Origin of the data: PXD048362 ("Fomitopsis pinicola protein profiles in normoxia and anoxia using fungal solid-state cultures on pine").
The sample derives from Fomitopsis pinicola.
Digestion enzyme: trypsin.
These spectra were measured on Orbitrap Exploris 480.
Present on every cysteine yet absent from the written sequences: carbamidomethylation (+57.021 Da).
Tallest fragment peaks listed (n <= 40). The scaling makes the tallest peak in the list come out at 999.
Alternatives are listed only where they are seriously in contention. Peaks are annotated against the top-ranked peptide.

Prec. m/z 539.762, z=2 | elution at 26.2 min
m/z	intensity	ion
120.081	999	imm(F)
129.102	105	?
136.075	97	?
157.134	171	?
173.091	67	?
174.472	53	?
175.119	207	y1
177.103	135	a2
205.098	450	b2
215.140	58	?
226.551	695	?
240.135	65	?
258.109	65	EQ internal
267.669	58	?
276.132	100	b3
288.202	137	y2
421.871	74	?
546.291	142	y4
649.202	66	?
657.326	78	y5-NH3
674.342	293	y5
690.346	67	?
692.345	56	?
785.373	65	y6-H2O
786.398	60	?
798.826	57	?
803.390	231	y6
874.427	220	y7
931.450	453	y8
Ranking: {"FGAEQEEIR": 0.99}
Modified residues: none | Backbone bonds with an ion: 7 of 8 | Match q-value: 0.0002 | Source protein: TATA-binding protein interacting (TIP20) domain-containing protein (FOMPIDRAFT_1061571, S8FI96) | Protein positions: 866-874